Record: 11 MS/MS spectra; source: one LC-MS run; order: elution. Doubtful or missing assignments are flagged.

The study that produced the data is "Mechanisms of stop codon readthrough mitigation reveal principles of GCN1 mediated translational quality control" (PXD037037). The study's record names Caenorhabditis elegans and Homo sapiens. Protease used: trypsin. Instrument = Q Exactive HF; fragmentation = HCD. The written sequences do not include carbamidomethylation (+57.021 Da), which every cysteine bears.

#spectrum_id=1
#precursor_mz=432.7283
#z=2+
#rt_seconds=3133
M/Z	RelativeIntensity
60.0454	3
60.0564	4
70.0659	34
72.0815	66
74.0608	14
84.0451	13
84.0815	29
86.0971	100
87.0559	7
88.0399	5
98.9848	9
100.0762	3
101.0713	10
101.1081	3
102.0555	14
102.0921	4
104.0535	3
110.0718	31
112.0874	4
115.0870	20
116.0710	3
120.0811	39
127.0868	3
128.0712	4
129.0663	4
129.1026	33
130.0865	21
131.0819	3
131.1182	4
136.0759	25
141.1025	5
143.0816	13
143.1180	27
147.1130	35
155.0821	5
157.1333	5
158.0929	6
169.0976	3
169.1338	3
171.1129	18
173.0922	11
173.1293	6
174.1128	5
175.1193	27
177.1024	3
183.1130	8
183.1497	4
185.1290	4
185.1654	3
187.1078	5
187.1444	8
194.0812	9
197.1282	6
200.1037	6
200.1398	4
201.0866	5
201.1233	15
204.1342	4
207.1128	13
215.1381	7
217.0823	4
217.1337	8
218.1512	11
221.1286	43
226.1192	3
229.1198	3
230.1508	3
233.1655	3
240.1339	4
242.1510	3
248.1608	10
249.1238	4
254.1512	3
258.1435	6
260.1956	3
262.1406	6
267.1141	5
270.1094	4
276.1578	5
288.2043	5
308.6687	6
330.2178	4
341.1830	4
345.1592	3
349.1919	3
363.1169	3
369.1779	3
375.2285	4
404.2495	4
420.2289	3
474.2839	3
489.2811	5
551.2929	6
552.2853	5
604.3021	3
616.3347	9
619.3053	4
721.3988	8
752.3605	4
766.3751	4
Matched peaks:
72.0815 immonium V
84.0815 immonium K-NH3
86.0971 immonium L/I
101.1081 immonium K
104.0535 immonium M
129.1026 y1-H2O
130.0865 y1-NH3
143.1180 a2
147.1130 y1
171.1129 b2
200.1398 y2-H2O
201.1233 y2-NH3
218.1512 y2
345.1592 internal ALC
349.1919 y3
363.1169 internal CAM
420.2289 y4
Match: VALCAMAK picked at isotope +1 (confidence 0.65)

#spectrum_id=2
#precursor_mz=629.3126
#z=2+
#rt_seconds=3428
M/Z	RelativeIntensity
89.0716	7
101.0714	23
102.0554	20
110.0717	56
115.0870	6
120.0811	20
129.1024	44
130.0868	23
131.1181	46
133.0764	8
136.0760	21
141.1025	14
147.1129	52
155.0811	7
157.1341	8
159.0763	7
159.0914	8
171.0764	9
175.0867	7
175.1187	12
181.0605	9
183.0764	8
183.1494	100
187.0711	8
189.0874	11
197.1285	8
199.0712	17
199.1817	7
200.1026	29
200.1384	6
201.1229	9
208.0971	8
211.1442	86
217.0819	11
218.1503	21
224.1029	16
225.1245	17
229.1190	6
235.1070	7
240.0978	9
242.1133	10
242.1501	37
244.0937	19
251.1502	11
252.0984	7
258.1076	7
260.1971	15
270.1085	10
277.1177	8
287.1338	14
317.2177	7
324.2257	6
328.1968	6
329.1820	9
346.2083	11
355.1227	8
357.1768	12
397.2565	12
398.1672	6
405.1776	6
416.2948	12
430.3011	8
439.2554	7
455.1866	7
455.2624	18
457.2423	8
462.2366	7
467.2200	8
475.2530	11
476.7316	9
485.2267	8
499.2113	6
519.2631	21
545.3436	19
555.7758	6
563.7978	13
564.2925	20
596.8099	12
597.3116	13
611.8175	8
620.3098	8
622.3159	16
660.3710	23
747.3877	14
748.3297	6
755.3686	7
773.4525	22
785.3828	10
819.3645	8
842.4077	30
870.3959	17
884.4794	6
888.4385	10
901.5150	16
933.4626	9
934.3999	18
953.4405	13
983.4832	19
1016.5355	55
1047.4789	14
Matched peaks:
129.1024 y1-H2O
130.0868 y1-NH3
147.1129 y1
183.1494 a2
200.1384 y2-H2O
201.1229 y2-NH3
211.1442 b2
218.1503 y2
270.1085 internal DGP
324.2257 b3
439.2554 b4
455.2624 y5-CH4SO
462.2366 y4
519.2631 y5
597.3116 precursor-CH4SO^2
620.3098 precursor-H2O^2
748.3297 y7
755.3686 y8-CH4SO
819.3645 y8
870.3959 y9-CH4SO
934.3999 y9
983.4832 y10-CH4SO
1047.4789 y10
Match: PLIDANDGPM(ox)AK (confidence 0.75); else PLIDANDGP(ox)MAK (confidence 0.25)
Positional isomers that this scan does not fully resolve.

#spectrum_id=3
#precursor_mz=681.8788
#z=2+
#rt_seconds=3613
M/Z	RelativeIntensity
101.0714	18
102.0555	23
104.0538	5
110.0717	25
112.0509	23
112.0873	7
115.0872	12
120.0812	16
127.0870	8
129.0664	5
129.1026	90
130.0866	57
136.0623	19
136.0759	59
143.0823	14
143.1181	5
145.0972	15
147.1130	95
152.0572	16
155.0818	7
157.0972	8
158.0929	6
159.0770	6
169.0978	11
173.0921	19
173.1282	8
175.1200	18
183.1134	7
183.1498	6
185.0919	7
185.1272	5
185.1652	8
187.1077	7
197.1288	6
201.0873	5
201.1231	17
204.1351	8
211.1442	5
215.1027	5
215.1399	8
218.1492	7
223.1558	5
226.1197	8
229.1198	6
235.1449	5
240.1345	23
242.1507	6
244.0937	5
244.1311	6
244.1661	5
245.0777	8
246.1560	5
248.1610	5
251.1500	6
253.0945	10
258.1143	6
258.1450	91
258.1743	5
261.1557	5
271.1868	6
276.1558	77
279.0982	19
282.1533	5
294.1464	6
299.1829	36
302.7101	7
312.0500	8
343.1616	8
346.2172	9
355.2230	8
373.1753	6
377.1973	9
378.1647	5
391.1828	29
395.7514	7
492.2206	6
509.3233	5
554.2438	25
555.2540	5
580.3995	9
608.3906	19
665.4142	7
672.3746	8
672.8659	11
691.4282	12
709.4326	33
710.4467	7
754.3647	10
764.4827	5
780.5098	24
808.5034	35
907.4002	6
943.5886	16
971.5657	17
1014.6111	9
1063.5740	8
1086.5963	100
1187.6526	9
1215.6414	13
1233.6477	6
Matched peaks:
102.0555 immonium E
112.0873 immonium R-NH3
115.0872 a2
129.1026 y1-H2O
130.0866 y1-NH3
136.0759 immonium Y
143.0823 b2
147.1130 y1
173.1282 internal VT-CO
183.1134 internal VT-H2O
183.1498 internal PL-CO
201.1231 internal VT
211.1442 internal PL
245.0777 internal DE
258.1450 y2-H2O
271.1868 a3
276.1558 y2
279.0982 internal YD
282.1533 b3-NH3
299.1829 b3
346.2172 b7-H2O^2
355.2230 b7^2
373.1753 y3-H2O
378.1647 internal VYD
391.1828 y3
395.7514 b8-H2O^2
509.3233 b5
554.2438 y4
608.3906 b6
672.3746 precursor-H2O^2
672.8659 precursor-NH3^2
691.4282 b7-H2O
709.4326 b7
754.3647 y6
780.5098 a8
808.5034 b8
971.5657 b9
1063.5740 y9
1086.5963 b10
1215.6414 b11
Match: AARPLVTVYDEK picked at isotope +1 (confidence 0.99)

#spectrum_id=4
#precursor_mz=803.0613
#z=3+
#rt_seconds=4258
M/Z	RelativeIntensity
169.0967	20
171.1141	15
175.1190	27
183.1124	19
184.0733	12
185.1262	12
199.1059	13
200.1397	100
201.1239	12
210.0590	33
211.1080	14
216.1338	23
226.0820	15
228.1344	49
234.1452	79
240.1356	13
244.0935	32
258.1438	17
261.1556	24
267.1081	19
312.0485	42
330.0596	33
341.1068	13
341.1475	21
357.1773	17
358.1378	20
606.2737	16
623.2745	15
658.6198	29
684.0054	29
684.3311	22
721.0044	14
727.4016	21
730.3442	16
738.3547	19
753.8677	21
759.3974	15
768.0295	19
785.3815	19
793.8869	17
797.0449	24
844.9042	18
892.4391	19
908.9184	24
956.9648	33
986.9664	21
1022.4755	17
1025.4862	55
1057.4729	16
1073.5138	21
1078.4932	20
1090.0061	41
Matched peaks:
200.1397 a2
211.1080 b2-NH3
216.1338 y2-H2O
226.0820 internal EN-H2O
228.1344 b2
234.1452 y2
244.0935 internal EN
267.1081 internal EH
357.1773 b3
623.2745 b5
797.0449 precursor-NH3^3
892.4391 y15^2
956.9648 y16^2
986.9664 b16^2
1022.4755 b17^2
1025.4862 y17^2
1057.4729 y9
1078.4932 b18-NH3^2
1090.0061 y18^2
Match: NLEHENTILREHLDEEAESK picked at isotope +1 (confidence 0.90)

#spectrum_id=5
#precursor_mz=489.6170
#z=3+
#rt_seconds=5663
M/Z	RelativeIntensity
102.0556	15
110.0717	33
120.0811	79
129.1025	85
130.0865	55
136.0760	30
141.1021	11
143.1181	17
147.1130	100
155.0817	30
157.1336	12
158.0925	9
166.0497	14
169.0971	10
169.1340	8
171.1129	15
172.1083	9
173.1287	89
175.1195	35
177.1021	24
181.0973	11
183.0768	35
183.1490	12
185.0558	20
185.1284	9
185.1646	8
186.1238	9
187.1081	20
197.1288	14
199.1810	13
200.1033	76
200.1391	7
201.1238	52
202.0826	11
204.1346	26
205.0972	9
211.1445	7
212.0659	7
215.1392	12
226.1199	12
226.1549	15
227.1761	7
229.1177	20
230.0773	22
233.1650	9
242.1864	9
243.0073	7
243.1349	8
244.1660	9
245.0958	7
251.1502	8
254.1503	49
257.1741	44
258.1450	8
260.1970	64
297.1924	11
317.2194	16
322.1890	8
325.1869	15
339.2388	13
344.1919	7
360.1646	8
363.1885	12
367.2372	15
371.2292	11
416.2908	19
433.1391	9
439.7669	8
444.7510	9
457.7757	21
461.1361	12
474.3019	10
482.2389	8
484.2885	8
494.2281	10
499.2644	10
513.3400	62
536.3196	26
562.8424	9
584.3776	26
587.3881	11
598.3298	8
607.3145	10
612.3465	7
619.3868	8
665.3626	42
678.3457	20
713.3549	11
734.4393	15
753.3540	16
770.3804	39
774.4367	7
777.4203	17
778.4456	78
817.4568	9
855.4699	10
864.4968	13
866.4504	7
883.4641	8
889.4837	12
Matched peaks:
129.1025 y1-H2O
130.0865 y1-NH3
147.1130 y1
202.0826 a2
212.0659 b2-H2O
226.1199 internal APG
230.0773 b2
242.1864 y2-H2O
254.1503 internal PGV
257.1741 y5^2
260.1970 y2
325.1869 internal APGV
367.2372 internal PGVI
416.2908 y4
482.2389 b4-NH3
484.2885 internal IRVN(deam)
499.2644 b4
513.3400 y5
562.8424 y11^2
584.3776 y6
598.3298 b5
619.3868 y12^2
713.3549 b6
753.3540 b7-NH3
770.3804 b7
855.4699 a8
883.4641 b8
Match: DNIRVN(deam)GIAPGVIK (confidence 0.98)

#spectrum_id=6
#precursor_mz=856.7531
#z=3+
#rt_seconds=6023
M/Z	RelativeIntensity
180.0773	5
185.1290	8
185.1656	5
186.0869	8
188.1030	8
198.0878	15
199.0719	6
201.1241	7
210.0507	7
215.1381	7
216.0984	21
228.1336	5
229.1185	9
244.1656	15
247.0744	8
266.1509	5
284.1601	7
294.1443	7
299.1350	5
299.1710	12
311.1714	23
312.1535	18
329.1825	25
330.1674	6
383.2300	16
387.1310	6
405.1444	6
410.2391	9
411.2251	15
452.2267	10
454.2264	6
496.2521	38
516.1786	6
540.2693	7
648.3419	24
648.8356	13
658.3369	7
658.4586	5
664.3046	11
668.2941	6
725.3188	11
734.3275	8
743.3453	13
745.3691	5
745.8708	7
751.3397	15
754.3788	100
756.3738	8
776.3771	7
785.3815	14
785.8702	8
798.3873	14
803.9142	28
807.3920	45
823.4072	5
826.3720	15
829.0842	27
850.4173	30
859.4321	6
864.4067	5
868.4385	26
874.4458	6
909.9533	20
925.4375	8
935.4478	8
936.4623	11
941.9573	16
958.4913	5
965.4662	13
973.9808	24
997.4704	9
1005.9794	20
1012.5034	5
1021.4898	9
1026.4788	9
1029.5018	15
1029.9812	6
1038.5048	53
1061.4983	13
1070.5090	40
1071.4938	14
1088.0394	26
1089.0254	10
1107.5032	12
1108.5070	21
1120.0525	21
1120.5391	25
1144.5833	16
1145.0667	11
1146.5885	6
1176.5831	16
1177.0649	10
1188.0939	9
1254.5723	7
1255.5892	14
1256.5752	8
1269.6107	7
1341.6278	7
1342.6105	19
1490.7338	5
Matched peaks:
188.1030 a2
198.0878 b2-H2O
199.0719 b2-NH3
201.1241 internal SL
215.1381 internal IT
216.0984 b2
229.1185 internal VE
311.1714 b3-H2O
312.1535 b3-NH3
329.1825 b3
387.1310 internal EQM(ox)-H2O
405.1444 internal EQM(ox)
410.2391 b4-H2O
411.2251 b4-NH3
496.2521 y4
540.2693 b5-NH3
648.3419 y12^2
668.2941 y6
725.3188 y7
745.3691 y14-H2O^2
745.8708 y14-NH3^2
754.3788 y14^2
803.9142 y15^2
826.3720 y8
850.4173 precursor-H2O^3
859.4321 y16-H2O^2
868.4385 y16^2
909.9533 y17-CH4SO^2
925.4375 y9
941.9573 y17^2
973.9808 y18-CH4SO^2
997.4704 y18-NH3^2
1005.9794 y18^2
1026.4788 y10
1038.5048 y19-CH4SO^2
1061.4983 y19-H2O^2
1070.5090 y19^2
1088.0394 y20-CH4SO^2
1120.0525 y20^2
1144.5833 y21-CH4SO^2
1176.5831 y21^2
1254.5723 b11-H2O
1490.7338 y14-NH3
Match: QSLVEQM(ox)EVPDRITVTGGDTYGR picked at isotope +1 (confidence 0.99)

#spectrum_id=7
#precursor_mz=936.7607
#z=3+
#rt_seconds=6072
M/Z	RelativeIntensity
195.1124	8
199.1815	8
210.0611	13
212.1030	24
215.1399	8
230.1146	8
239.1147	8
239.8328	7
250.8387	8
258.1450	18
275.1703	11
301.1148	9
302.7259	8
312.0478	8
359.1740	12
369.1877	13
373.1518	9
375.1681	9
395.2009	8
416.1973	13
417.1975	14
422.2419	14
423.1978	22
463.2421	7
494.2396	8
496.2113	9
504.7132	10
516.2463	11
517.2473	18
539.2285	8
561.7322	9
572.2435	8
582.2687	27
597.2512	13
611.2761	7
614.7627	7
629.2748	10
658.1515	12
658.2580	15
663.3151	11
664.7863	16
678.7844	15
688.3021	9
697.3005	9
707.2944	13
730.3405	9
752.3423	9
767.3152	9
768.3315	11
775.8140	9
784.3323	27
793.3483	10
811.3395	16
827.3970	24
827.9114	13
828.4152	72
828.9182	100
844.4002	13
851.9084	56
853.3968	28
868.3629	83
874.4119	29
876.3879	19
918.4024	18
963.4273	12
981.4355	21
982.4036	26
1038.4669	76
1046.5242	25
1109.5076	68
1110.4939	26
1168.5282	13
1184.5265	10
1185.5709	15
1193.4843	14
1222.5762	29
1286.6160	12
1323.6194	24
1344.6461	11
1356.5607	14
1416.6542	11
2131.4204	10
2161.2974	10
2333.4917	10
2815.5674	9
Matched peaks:
258.1450 y2-NH3
275.1703 y2
373.1518 internal P(ox)GMA
375.1681 internal PNY
422.2419 y3
582.2687 y4
597.2512 b13^2
629.2748 b8
678.7844 b14^2
697.3005 y5
784.3323 b16-H2O^2
793.3483 b16^2
811.3395 y6
868.3629 y7
876.3879 b18-H2O^2
963.4273 y8-H2O
981.4355 y8
982.4036 b11
1038.4669 y9
1109.5076 y10
1184.5265 b24-H2O^2
1193.4843 b13
1222.5762 y11
1323.6194 y12
1356.5607 b14
Match: AGGP(ox)GMAATHDPNYQTLAGIGNDCFQK picked at isotope +1 (confidence 0.70); else AGGPGM(ox)AATHDPNYQTLAGIGNDCFQK picked at isotope +1 (confidence 0.30)
Positional isomers that this scan does not fully resolve.

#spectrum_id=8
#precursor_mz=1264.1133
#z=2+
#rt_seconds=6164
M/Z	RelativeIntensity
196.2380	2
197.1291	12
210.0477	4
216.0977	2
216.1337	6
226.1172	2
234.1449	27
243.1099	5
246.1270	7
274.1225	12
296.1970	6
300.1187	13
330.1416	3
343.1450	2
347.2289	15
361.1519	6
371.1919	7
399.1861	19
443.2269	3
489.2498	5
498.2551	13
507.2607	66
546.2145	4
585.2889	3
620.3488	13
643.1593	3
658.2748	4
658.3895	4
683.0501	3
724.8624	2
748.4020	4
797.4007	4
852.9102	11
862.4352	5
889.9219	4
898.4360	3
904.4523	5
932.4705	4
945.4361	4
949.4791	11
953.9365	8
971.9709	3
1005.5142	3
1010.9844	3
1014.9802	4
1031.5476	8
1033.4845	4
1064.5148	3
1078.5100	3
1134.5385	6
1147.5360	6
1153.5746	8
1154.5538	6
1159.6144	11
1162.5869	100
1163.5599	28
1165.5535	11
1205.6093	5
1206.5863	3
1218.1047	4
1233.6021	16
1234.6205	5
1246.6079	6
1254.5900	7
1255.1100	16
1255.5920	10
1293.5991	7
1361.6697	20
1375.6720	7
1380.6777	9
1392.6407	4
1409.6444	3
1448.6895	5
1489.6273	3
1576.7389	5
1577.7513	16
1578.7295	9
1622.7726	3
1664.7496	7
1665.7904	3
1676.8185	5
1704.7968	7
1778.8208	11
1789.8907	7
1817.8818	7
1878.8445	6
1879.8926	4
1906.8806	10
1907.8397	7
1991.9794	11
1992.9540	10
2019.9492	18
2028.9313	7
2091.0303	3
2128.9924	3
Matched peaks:
197.1291 internal PV
216.0977 internal QS
216.1337 y2-H2O
234.1449 y2
243.1099 internal NQ
246.1270 internal IC-CO
274.1225 internal IC
296.1970 internal PVV
300.1187 b3
330.1416 internal SNQ
343.1450 internal CLS-H2O
347.2289 y3
361.1519 internal CLS
371.1919 a4
399.1861 b4
443.2269 internal SNQI
489.2498 y4-H2O
498.2551 b5
507.2607 y4
585.2889 b6
620.3488 y5
724.8624 b13^2
748.4020 y6
862.4352 y7
889.9219 b16^2
904.4523 b8
945.4361 b17-NH3^2
949.4791 y8
953.9365 b17^2
1014.9802 y17^2
1033.4845 b9
1064.5148 y18^2
1078.5100 y9
1134.5385 b10
1147.5360 y10-H2O
1153.5746 y20-H2O^2
1162.5869 y20^2
1165.5535 y10
1205.6093 a11
1233.6021 b11
1254.5900 precursor-H2O^2
1255.1100 precursor-NH3^2
1293.5991 y11
1361.6697 b12
1375.6720 y12-NH3
1448.6895 b13
1577.7513 b14
1622.7726 y14
1664.7496 b15
1778.8208 b16
1906.8806 b17
1991.9794 a18
2019.9492 b18
2028.9313 y17
Match: SDPVVSYRETVQSESNQICLSK picked at isotope +1 (confidence 0.99)

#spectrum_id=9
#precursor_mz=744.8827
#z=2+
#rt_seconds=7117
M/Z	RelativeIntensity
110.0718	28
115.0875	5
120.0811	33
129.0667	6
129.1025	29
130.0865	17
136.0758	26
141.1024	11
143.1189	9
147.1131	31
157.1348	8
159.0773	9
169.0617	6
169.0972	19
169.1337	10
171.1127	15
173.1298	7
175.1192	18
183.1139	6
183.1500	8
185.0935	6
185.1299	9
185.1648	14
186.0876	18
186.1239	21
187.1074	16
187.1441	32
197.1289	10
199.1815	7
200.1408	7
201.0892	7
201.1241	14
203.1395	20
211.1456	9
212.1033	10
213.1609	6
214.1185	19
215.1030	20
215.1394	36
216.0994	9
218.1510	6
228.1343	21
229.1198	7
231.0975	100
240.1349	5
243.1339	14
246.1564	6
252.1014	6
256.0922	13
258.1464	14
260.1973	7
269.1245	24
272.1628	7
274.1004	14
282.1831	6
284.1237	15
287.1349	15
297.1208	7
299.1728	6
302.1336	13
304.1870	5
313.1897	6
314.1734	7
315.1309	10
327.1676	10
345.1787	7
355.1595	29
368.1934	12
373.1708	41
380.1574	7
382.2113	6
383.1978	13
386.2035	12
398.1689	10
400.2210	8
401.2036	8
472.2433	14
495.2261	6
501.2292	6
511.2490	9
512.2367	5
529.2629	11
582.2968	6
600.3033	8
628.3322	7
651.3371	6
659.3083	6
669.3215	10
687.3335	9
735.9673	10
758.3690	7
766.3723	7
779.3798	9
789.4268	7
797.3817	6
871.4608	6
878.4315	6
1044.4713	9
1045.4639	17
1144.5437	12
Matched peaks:
185.1299 y2-H2O
187.1074 a2
203.1395 y2
215.1030 b2
284.1237 b3-H2O
302.1336 b3
304.1870 y3
345.1787 a4
355.1595 b4-H2O
373.1708 b4
472.2433 b5
582.2968 b6-H2O
600.3033 b6
669.3215 b7-H2O
687.3335 b7
758.3690 b8
871.4608 b9
Match: VDSAVQSALEGQTLA (confidence 0.99)

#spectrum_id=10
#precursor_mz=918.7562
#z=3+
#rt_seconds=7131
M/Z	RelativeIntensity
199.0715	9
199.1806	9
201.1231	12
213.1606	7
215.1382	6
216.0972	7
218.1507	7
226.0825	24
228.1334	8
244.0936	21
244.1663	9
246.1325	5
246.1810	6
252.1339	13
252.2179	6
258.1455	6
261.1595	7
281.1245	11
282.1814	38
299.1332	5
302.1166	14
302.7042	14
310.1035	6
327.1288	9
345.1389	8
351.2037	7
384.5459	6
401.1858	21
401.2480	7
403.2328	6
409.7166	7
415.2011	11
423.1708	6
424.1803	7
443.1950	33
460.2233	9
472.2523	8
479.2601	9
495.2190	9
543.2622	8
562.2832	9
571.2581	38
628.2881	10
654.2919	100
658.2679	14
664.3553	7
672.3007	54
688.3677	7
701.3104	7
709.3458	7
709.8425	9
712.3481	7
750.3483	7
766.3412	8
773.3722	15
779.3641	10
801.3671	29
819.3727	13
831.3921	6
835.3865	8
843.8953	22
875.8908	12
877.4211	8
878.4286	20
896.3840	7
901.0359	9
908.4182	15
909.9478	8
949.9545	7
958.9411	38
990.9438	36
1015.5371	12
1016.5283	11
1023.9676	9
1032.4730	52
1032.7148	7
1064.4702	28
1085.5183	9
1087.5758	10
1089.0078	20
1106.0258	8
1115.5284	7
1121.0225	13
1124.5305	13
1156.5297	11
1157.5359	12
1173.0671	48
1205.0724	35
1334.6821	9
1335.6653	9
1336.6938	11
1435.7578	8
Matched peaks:
216.0972 a2
226.0825 b2-H2O
244.0936 b2
327.1288 b3-H2O
345.1389 b3
409.7166 y6^2
424.1803 b4-H2O
495.2190 b5-H2O
709.3458 y11^2
709.8425 y11^2 iso1
773.3722 b7
843.8953 y14-CH4SO^2
875.8908 y14^2
958.9411 y16-CH4SO^2
990.9438 y16^2
1032.4730 y17-CH4SO^2
1064.4702 y17^2
1121.0225 y18^2
1124.5305 y19-CH4SO^2
1156.5297 y19^2
1173.0671 y20-CH4SO^2
1205.0724 y20^2
Match: ENTPALFTEM(ox)GELNNEEWRETAR picked at isotope +1 (confidence 0.90)

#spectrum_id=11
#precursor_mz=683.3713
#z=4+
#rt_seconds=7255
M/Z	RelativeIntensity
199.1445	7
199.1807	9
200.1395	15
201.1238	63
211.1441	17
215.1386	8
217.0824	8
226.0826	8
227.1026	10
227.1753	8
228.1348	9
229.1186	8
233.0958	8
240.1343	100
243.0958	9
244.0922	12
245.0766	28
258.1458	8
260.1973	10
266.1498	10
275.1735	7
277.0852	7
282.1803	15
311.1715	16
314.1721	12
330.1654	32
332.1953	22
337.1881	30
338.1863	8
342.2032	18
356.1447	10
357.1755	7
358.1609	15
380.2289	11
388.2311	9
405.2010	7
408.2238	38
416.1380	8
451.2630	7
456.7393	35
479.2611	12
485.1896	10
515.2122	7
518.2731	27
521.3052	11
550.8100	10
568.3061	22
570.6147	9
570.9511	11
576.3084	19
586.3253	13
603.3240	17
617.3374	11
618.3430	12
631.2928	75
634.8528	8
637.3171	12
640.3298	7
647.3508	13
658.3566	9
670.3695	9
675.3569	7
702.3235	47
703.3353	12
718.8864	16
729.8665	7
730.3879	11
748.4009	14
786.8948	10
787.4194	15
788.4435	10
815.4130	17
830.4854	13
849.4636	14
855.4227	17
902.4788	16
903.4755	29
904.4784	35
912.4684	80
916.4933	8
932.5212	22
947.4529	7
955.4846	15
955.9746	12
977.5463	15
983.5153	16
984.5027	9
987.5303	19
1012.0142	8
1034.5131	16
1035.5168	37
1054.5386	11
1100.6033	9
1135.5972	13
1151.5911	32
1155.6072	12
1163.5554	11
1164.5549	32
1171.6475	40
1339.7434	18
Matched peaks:
240.1343 internal APA
258.1458 y2-H2O
266.1498 internal PAP
282.1803 internal LAP
311.1715 internal APAA
314.1721 b3
330.1654 internal EVT
337.1881 internal PAAP
342.2032 internal IEV
356.1447 internal PEE
405.2010 y3
408.2238 internal PAAPA
456.7393 y8^2
479.2611 internal PAAPAA
485.1896 internal PEEE
521.3052 internal PAAPIA
550.8100 b11^2
576.3084 y11^2
586.3253 b12^2
631.2928 y5
634.8528 b13^2
637.3171 internal PIAPEE
647.3508 y13^2
670.3695 b14^2
702.3235 y6
718.8864 b15^2
730.3879 b7-H2O
748.4009 b7
815.4130 y7
912.4684 y8
932.5212 b9
983.5153 y9
1054.5386 y10
1100.6033 b11
1151.5911 y11
1171.6475 b12
1339.7434 b14
Match: AIEVTPHLAPAAPAPAAPAAPIAPEEEK picked at isotope +1 (confidence 0.99)